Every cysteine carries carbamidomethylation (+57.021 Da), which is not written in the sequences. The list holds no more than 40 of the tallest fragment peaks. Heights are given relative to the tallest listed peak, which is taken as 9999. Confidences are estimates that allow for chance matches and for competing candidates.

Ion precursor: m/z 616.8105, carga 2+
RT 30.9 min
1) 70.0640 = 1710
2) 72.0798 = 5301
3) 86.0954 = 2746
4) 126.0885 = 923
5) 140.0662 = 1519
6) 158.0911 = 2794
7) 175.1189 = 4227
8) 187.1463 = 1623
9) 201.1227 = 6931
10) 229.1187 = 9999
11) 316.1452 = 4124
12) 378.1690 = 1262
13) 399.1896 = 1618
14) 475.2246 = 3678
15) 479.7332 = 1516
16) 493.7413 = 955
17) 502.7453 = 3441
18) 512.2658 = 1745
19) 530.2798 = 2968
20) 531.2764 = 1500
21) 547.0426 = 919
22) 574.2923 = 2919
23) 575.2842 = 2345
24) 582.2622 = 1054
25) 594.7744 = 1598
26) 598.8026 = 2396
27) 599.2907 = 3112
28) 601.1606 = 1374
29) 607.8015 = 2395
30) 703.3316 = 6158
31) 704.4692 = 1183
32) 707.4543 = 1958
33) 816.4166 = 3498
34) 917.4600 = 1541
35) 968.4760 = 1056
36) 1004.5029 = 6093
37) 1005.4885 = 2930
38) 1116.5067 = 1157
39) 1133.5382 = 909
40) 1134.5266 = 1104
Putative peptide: VESTIEVNADR
Reliability: near certain
Alternative assignments: -
Monoisotopic mass: 1231.6044 Da
Matched intensity: 71%
Bonds covered: 8 of 10
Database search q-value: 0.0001
Organism: Haloferax mediterranei
Residues whose order the peaks leave open: N8-D10
Labelled peaks: 229.1187 is b2+; 201.1227 is a2+; 703.3316 is y6+; 1004.5029 is y9+; 72.0798 is immonium V; 175.1189 is y1+; 316.1452 is b3+; 475.2246 is y4+; 816.4166 is y7+; 502.7453 is y9++; 530.2798 is b5+; 574.2923 is y5+; 158.0911 is y1-NH3+; 86.0954 is immonium L/I; 607.8015 is parent-H2O++; 512.2658 is b5-H2O+; 399.1896 is b4-H2O+; 917.4600 is y8+; 1116.5067 is y10-NH3+; 493.7413 is y9-H2O++; 1133.5382 is y10+

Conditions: The sample was obtained from Haloferax mediterranei ATCC 33500. Recorded for this sample: strain: R-4 (ATCC 33500); material: membrane fraction (detergent micelles); genotype: wild type; treatment: anaerobic with 50 mM nitrate (denitrifying); time: 6 days anaerobic incubation; medium: 20% salt water with 0.5% yeast extract; extract: Triton X-100 solubilised membrane proteins; method: reversed-phase peptide LC, positive ESI QTOF, Auto MS/MS. The digestion used trypsin. The peptide ions were fragmented by CID.